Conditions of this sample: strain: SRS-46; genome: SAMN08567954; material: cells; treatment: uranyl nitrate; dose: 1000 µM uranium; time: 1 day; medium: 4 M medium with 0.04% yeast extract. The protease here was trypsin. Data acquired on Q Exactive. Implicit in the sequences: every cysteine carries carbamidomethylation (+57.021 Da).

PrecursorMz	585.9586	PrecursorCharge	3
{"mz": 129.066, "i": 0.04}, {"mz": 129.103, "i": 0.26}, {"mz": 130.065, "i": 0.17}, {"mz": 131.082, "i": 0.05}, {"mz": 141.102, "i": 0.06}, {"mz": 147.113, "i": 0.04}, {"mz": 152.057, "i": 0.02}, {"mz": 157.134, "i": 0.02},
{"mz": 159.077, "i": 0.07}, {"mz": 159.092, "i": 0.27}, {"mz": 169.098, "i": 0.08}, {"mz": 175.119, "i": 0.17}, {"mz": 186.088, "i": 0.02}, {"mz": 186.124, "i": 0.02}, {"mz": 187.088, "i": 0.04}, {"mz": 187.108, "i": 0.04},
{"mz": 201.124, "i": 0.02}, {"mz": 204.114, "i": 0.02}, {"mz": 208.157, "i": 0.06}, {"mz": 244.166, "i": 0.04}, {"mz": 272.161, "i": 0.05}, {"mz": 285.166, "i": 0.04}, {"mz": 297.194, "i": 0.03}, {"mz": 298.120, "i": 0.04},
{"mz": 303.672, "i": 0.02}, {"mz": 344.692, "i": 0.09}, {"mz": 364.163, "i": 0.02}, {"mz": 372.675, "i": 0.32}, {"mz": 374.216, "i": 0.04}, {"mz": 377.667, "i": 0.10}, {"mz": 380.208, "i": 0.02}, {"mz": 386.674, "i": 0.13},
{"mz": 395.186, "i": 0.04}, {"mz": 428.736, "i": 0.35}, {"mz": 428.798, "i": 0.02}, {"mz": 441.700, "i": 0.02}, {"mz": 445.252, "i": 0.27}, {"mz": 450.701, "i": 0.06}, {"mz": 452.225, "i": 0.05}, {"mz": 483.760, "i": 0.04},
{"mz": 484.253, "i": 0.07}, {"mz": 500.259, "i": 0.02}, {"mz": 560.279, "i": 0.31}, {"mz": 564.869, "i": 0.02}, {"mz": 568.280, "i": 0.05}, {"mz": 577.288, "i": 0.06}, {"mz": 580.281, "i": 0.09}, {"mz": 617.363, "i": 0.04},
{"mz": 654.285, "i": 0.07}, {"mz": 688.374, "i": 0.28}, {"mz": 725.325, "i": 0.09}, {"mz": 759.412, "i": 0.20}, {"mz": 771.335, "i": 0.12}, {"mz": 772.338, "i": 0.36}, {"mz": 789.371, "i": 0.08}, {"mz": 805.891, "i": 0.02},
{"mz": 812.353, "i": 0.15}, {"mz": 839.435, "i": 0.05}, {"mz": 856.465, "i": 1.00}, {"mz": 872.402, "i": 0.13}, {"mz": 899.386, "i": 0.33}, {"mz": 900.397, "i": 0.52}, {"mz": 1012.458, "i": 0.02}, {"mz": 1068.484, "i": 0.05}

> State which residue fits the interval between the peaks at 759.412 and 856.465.
Measured gap 97.053 versus residue mass 97.053: a match to proline (P).

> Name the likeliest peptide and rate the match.
GARDADWQPAKDAAQR
Certainty: almost certain, 99%
Competing matches: n/a

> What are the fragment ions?
b2 at 129.07; PA-CO internal at 141.10; immonium W at 159.09; PA internal at 169.10; y1 at 175.12; b3 at 285.17; PAK internal at 297.19; y6 2+ at 344.69; y3 at 374.22; b7-H2O 2+ at 377.67; y7 2+ at 380.21; b7 2+ at 386.67; y8 2+ at 428.74; b8-H2O 2+ at 441.70; y4 at 445.25; b8 2+ at 450.70; y9-H2O 2+ at 483.76; y9-NH3 2+ at 484.25; y5 at 560.28; y10-NH3 2+ at 577.29; parent-NH3 3+ at 580.28; y6 at 688.37; y7 at 759.41; b7 at 772.34; y14-NH3 2+ at 805.89; y8-NH3 at 839.44; y8 at 856.47; a8 at 872.40; b8 at 900.40; b10 at 1068.48